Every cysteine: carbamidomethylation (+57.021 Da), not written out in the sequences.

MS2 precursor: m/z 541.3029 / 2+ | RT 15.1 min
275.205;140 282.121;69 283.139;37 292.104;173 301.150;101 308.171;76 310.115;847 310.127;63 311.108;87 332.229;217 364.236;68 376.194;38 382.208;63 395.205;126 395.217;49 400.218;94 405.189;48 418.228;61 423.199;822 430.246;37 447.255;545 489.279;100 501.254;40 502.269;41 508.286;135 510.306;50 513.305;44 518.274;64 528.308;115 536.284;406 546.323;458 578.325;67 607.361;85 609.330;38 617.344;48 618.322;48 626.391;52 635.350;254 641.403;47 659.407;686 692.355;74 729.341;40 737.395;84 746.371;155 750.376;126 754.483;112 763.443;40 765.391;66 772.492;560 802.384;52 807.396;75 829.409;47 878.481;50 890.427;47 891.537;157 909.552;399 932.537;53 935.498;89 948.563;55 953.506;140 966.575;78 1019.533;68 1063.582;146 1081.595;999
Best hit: DGHLIVN[+0.9840]GKK (confident)
Modified residues: deamidation on N7
Monoisotopic mass: 1080.5928 Da
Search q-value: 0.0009
Source protein: Glyceraldehyde-3-phosphate dehydrogenase A (gapA, P0A9B4)
Species: Escherichia coli
Precursor neutral mass: 1080.591 Da
Order not shown by the fragments: none
Peaks accounted for:
  275.205 y2
  332.229 y3
  447.255 y4
  546.323 y5
  659.407 y6
  772.492 y7
  909.552 y8
  966.575 y9
  310.115 b3
  423.199 b4
  536.284 b5
  635.350 b6
  750.376 b7
  807.396 b8
  935.498 b9
  292.104 b3-H2O
  405.189 b4-H2O
  518.274 b5-H2O
  617.344 b6-H2O
  282.121 a3
  395.205 a4
  508.286 a5
  1081.595 precursor
  301.150 internal N[+0.9840]GK
  308.171 internal GHL
  364.236 internal HLI
  400.218 internal VN[+0.9840]GK

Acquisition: The study covers Saccharomyces cerevisiae and Escherichia coli str. K-12 substr. W3110. Recorded for this sample: extract: newly synthesised protein eluate (amino acid-blocked streptavidin beads). Cleavage enzyme: trypsin. Mass spectrometer used: Bruker Daltonics timsTOF series.